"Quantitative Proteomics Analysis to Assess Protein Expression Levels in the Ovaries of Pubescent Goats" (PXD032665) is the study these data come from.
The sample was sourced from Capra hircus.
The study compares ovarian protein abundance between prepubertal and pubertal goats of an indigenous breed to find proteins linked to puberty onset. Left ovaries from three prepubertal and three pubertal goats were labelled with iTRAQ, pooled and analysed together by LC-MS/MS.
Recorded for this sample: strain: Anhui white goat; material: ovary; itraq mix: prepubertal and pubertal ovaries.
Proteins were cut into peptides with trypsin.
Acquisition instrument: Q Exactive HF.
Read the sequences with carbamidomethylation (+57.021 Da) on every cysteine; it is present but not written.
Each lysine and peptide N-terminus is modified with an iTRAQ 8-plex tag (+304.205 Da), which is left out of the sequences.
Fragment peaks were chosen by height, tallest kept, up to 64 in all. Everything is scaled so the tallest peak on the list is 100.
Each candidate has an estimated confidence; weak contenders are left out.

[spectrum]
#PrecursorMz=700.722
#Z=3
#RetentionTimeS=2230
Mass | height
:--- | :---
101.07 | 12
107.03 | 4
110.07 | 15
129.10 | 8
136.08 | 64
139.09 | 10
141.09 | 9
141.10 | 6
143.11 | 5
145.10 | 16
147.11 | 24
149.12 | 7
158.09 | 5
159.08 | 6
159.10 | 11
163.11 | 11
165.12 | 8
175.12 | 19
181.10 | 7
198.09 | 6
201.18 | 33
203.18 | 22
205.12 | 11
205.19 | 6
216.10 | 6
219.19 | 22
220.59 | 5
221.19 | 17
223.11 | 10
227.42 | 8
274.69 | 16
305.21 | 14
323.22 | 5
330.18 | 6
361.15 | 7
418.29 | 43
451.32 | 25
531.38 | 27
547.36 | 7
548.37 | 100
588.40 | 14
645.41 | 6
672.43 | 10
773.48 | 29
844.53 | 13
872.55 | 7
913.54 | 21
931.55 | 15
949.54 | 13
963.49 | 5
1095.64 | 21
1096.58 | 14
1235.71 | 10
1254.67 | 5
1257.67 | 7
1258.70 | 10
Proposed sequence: LLGGQASYQSAGDPK
Confidence: 99%
Close rivals: none
Elemental formula: C78[13C]14H150N24[15N]2O29 | Bond coverage: 8 of 14 | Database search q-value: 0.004 | Precursor neutral mass: 2099.144 Da
Peak identities:
  101.07 imm(Q)
  136.08 imm(Y)
  159.08 int AS
  198.09 int QS-18
  216.10 int QS
  274.69 y2(2+)
  305.21 cleaved tag
  418.29 b1
  451.32 y1
  531.38 b2
  548.37 y2
  588.40 b3
  773.48 b5
  844.53 b6
  913.54 b7-18
  931.55 b7